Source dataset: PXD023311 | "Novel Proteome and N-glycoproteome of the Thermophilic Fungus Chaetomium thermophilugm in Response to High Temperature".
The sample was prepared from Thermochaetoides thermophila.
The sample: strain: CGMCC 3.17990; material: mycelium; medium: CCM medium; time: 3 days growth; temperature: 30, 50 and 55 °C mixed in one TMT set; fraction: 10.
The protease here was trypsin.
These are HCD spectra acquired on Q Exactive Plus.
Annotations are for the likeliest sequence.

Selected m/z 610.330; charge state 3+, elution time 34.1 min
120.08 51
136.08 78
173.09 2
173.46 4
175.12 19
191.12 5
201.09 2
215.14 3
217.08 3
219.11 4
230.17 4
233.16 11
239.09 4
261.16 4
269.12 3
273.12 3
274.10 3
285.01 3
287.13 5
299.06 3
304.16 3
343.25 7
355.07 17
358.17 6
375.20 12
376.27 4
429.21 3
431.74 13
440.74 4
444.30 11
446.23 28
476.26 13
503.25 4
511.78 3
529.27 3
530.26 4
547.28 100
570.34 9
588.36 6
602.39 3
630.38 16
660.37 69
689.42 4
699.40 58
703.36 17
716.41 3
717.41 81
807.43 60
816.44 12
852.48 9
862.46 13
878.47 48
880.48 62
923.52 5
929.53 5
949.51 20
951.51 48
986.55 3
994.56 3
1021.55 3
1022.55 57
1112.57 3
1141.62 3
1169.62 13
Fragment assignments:
- 120.08: immonium F
- 136.08: immonium Y
- 173.09: internal-TA
- 175.12: y1
- 191.12: internal-AF-CO
- 201.09: internal-AE
- 215.14: internal-IT
- 219.11: internal-AF
- 230.17: whole tag
- 233.16: internal-FI-CO
- 261.16: internal-FI
- 287.13: y2-NH3
- 304.16: y2
- 343.25: b1
- 358.17: y3-NH3
- 375.20: y3
- 429.21: y4-NH3
- 444.30: b2
- 446.23: y4
- 529.27: y5-H2O
- 530.26: y5-NH3
- 547.28: y5
- 602.39: a3
- 630.38: b3
- 660.37: y6
- 689.42: a4
- 699.40: b4-H2O
- 717.41: b4
- 807.43: y7
- 852.48: a5
- 862.46: b5-H2O
- 878.47: y8
- 880.48: b5
- 923.52: a6
- 949.51: y9
- 951.51: b6
- 994.56: a7
- 1022.55: b7
- 1112.57: y10
- 1141.62: a8
- 1169.62: b8
Match: (tmt)-LTWSYAAFITAAER
P(correct): 0.99
Formula: C83[13C]4H130N19[15N]O23
Monoisotopic mass: 1827.9722 Da
Intensity explained: 87%
Source protein: Glucoamylase (CTHT_0002240, G0RZA2)
Precursor neutral mass: 1827.968 Da
Termini: one end was not made by the enzyme